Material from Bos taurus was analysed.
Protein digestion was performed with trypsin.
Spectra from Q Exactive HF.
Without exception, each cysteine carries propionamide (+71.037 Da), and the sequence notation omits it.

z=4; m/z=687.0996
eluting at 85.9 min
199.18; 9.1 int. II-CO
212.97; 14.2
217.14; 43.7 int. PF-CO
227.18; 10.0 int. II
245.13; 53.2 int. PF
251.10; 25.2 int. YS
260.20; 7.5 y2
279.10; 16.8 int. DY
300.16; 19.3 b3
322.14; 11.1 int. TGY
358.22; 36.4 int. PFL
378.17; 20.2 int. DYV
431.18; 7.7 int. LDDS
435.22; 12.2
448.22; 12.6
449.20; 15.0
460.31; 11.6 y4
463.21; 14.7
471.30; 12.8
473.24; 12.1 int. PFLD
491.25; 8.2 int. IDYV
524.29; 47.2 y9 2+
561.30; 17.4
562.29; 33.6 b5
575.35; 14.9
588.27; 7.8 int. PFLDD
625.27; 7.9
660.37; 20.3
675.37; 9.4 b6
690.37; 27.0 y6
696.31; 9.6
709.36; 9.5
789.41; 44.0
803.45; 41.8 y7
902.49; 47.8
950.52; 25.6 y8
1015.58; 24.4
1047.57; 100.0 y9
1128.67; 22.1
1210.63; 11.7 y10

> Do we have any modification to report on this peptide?
No, nothing to report.

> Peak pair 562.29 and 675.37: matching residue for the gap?
The step is 113.08; leucine or isoleucine (L/I) has residue mass 113.08 and matches it.

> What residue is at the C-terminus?
Lysine, i.e. K.

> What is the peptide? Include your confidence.
#1 AIDYVIFATGYSYAYPFLDDSIIK	0.99

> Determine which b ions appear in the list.
b3, b5 and b6.